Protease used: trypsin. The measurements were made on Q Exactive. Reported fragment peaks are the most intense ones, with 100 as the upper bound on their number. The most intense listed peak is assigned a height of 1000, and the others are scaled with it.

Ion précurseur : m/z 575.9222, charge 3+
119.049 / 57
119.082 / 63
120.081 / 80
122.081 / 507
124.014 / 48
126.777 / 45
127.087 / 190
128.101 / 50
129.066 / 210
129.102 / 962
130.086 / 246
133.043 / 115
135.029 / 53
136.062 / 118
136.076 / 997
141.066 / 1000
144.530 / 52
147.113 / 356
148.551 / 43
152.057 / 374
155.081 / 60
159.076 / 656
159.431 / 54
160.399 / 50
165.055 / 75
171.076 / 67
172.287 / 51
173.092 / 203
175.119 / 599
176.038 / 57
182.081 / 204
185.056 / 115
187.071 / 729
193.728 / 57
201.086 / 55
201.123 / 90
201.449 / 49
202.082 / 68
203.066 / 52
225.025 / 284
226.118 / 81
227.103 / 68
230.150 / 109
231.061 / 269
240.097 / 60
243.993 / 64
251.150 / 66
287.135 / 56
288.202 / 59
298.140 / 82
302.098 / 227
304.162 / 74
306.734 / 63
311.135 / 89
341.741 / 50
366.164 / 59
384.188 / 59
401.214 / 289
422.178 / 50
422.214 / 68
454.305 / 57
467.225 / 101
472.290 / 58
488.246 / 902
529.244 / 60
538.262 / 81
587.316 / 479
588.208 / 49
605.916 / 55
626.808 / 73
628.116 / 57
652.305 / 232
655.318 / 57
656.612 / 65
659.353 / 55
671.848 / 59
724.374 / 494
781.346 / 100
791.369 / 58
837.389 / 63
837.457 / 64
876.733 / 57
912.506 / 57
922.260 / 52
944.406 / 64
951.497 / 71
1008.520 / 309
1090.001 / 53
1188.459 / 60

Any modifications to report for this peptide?
Yep: oxidation on M7.

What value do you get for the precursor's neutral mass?
1724.745 Da. Working: subtract the proton mass 1.00728 from the m/z, then multiply by 3.

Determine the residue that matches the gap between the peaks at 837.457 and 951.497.
A gap of 114.040 fits asparagine (N), residue mass 114.043.

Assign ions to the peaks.
488.246 y4 | 187.071 b2 | 159.076 a2 | 175.119 y1 | 724.374 y6 | 587.316 y5 | 1008.520 y9 | 401.214 y3 | 302.098 b3 | 304.162 y2 | 626.808 y11^2 | 951.497 y8 | 422.214 internal GNIH | 837.457 y7 | 529.244 internal PM(ox)GNI | 384.188 y3-NH3 | 655.318 y12^2 | 287.135 y2-NH3

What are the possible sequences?
- ADDDGPM(ox)GNIHVSPER, probability 90%
- ADDDGP(ox)MGNIHVSPER, probability 10%
Positional isomers that this scan does not fully resolve.

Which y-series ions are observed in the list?
y1, y2, y3, y4, y5, y6, y7, y8, y9, y11 and y12.

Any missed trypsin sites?
No site was missed.

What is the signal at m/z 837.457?
mz=837.457; ion=y7; description=the last 7 residues (IHVSPER), charge 1+